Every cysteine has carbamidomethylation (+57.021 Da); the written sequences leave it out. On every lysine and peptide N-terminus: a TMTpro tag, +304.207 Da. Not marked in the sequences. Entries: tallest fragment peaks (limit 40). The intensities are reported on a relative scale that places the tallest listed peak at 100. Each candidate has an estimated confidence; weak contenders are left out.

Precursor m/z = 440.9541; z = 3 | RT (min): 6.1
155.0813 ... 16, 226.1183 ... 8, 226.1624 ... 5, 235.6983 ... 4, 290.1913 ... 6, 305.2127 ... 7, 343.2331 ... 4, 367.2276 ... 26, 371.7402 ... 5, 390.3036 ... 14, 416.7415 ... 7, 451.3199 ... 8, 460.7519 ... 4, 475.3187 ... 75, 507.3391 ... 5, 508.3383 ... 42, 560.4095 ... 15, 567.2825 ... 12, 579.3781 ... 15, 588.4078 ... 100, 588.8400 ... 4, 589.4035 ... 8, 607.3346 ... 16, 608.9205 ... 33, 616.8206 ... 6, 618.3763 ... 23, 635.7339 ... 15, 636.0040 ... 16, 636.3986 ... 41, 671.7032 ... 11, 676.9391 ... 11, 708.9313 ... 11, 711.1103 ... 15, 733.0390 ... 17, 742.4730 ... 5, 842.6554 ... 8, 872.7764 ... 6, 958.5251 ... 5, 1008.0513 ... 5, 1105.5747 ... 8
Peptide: IGLPGAGK
Confidence: 80%
Runners-up: LGLPGAGK [15%]
Precursor neutral mass: 1319.840 Da
Fragment annotation for the leading candidate:
155.0813 ... 16 int PG, 226.1183 ... 8 int PGA, 226.1624 ... 5 y1++, 235.6983 ... 4 none, 290.1913 ... 6 y3++, 305.2127 ... 7 cleaved tag, 343.2331 ... 4 none, 367.2276 ... 26 y5++, 371.7402 ... 5 none, 390.3036 ... 14 a1, 416.7415 ... 7 none, 451.3199 ... 8 y1, 460.7519 ... 4 none, 475.3187 ... 75 b2, 507.3391 ... 5 none, 508.3383 ... 42 y2, 560.4095 ... 15 a3, 567.2825 ... 12 none, 579.3781 ... 15 y3, 588.4078 ... 100 b3, 588.8400 ... 4 none, 589.4035 ... 8 none, 607.3346 ... 16 none, 608.9205 ... 33 none, 616.8206 ... 6 none, 618.3763 ... 23 none, 635.7339 ... 15 none, 636.0040 ... 16 none, 636.3986 ... 41 y4, 671.7032 ... 11 none, 676.9391 ... 11 none, 708.9313 ... 11 none, 711.1103 ... 15 none, 733.0390 ... 17 none, 742.4730 ... 5 b5, 842.6554 ... 8 none, 872.7764 ... 6 none, 958.5251 ... 5 none, 1008.0513 ... 5 none, 1105.5747 ... 8 none

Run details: The sample is from Homo sapiens. Conditions of this sample: run type: fraction series; material: spinal cord tissue; extract: high-pH reversed-phase peptide fraction; fraction: 28. The peptides come from proteins digested with trypsin. Which instrument and fragmentation? Orbitrap Astral and HCD.